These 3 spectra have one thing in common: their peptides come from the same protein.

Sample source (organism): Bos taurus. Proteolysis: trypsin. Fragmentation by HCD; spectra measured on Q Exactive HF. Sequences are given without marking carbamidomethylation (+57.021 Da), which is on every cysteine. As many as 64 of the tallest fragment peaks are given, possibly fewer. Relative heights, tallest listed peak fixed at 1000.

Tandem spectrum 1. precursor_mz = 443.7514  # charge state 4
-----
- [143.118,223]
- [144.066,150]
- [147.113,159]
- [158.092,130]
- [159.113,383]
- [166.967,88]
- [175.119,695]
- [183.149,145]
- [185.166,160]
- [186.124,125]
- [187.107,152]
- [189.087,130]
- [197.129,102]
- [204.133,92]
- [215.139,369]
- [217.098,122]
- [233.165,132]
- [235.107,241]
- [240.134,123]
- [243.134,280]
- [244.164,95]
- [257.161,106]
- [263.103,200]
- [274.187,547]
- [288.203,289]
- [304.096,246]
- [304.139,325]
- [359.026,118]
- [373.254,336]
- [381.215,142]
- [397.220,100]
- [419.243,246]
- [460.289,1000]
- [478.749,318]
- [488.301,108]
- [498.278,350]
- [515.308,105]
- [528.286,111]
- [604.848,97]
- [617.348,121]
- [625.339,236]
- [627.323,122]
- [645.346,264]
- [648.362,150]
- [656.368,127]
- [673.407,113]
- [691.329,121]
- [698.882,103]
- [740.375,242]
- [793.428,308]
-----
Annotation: y4 460.289; y1 175.119; y2 274.187; y3 373.254; b8^2 478.749; b7 793.428; y1-NH3 158.092; b6 656.368; b3^2 186.124; b9^2 528.286; y2-NH3 257.161; b7^2 397.220
Peptide: TRLGIDHYVASVSVVR
Certainty: 99%

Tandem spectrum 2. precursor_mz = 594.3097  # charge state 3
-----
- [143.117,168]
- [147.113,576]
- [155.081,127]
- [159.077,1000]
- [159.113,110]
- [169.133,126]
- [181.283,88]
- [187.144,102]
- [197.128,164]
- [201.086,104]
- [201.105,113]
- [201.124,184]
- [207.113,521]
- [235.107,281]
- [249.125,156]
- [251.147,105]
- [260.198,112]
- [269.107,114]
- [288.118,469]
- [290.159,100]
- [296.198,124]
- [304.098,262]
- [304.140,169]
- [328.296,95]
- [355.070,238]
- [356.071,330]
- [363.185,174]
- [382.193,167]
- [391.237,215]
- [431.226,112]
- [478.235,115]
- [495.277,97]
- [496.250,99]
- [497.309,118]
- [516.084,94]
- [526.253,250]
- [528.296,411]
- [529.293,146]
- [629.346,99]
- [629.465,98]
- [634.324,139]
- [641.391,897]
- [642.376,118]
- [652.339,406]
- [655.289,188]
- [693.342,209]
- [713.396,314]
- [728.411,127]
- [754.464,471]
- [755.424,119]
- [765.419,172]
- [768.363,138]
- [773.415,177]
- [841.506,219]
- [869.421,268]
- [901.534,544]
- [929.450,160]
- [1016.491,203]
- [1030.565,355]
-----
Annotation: y1 147.113; b7 652.339; y7 869.421; y4 526.253; y8 1016.491; y5 655.289; y3 363.185; b8 765.419; b7-H2O 634.324; y6 768.363; b5-H2O 478.235; b3-H2O 290.159; b5 496.250
Peptide: HGLSTVGIFTLEYSEK
Certainty: 99%

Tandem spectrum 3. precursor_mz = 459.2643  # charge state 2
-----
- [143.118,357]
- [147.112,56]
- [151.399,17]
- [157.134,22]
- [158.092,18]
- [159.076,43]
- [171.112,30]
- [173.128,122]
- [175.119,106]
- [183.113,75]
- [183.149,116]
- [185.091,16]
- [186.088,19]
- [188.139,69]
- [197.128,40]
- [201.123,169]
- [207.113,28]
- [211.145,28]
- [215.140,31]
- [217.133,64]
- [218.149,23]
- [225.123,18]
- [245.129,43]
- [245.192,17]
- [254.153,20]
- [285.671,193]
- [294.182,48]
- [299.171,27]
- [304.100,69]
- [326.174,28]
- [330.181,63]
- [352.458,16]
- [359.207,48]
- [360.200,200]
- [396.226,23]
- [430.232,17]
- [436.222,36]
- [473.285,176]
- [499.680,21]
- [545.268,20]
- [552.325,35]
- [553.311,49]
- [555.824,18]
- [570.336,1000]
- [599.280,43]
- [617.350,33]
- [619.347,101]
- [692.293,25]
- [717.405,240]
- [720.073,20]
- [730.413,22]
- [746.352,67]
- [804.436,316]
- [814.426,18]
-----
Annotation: y5 570.336; internal-IG-CO 143.118; y7 804.436; y6 717.405; y3 360.200; y5^2 285.671; y4 473.285; b2 201.123; a2 173.128; internal-PI-CO 183.149; y1 175.119; b2-H2O 183.113; internal-FP-CO 217.133; b3-H2O 330.181; y5-NH3 553.311; y6^2 359.207; internal-FP 245.129; internal-IG 171.112; internal-PI 211.145; internal-IGQ 299.171; internal-PIGQ 396.226; internal-GQ 186.088; y1-NH3 158.092
Peptide: ISFPIGQR
Certainty: 99%

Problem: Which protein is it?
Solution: Rho GTPase-activating protein 36 (ARHGAP36, A7MB27).

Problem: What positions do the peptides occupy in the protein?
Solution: ISFPIGQR (194-201), HGLSTVGIFTLEYSEK (232-247), TRLGIDHYVASVSVVR (384-399).

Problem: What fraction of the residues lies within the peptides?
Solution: The peptides cover 40 of the 530 residues, i.e. 8%.